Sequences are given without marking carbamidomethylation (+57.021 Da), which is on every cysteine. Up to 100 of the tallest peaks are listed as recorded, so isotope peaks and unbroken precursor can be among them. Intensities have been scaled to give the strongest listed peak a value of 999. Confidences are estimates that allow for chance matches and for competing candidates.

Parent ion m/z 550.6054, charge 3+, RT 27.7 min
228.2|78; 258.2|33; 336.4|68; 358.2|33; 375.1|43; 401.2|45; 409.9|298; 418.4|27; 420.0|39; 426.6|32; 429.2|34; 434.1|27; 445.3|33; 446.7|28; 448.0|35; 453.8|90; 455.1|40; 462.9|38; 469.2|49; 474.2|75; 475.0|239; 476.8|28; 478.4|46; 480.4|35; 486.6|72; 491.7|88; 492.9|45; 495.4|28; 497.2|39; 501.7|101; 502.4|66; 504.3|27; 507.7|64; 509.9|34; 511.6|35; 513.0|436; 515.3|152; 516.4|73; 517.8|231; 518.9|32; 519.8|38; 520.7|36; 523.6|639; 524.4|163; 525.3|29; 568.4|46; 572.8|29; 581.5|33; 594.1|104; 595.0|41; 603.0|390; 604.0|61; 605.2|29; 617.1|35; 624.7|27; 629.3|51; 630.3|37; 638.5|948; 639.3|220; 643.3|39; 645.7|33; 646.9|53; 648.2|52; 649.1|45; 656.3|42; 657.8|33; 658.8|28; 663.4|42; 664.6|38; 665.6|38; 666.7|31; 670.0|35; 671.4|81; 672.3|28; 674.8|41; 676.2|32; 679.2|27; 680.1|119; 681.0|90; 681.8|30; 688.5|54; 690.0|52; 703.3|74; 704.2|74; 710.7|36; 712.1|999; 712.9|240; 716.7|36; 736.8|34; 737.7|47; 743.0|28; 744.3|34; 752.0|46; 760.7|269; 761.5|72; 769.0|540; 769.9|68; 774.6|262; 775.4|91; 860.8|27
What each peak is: 712.1 -> y(12)^2, 638.5 -> y(11)^2, 769.0 -> y(13)^2, 513.0 -> y(13)^3, 603.0 -> y(10)^2, 409.9 -> y(7)^2, 515.3 -> y(5), 671.4 -> y(6), 228.2 -> b(2), 375.1 -> b(3), 672.3 -> y(6) isotope
Peptide call: INM[Oxidation]AQEEFRPAATR
Confidence: 99%
Not ruled out: -
PTMs: oxidation on M3; Molecular formula: C69H112N22O23S; Theoretical neutral mass: 1648.7991 Da

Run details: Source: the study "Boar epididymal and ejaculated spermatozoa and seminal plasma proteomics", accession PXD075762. The sample was sourced from Sus scrofa domesticus. Digestion of the proteins employed trypsin. Run on LTQ Orbitrap Velos, fragmented with CID. Low-resolution MS/MS; allow 0.5 m/z on fragment masses.